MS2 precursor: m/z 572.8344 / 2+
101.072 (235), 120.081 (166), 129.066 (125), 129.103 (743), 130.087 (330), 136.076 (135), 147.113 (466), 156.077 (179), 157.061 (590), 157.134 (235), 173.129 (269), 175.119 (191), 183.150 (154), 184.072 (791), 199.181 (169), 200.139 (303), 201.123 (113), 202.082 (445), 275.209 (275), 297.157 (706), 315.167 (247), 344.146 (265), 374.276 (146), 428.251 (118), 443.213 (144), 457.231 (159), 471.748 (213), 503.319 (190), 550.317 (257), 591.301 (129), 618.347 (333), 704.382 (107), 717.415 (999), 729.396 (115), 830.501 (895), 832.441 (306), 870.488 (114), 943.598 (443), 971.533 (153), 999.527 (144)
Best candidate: [Carbamidomethyl]-GSLIVDEVKK (70%)
Measured neutral mass: 1143.654 Da
Explained peaks: y1-H2O (129.103); y1-NH3 (130.087); y1 (147.113); int(SL-CO) (173.129); b2-H2O (184.072); int(SL) (201.123); b2 (202.082); y2 (275.209); b3-H2O (297.157); b3 (315.167); int(VDE) (344.146); y3 (374.276); b4 (428.251); int(VDEV) (443.213); int(IVDE) (457.231); y4 (503.319); y5 (618.347); y6 (717.415); y7 (830.501)

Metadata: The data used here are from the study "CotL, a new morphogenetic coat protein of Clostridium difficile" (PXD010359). Sample source (organism): Clostridioides difficile 630. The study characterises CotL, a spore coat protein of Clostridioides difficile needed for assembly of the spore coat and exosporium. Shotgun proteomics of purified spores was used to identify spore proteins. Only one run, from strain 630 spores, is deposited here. Experimental condition: strain: 630; material: spores; extract: total spore proteins, urea 8 M. Proteolysis was carried out with trypsin. Spectra were acquired by HCD fragmentation; the instrument was Q Exactive HF.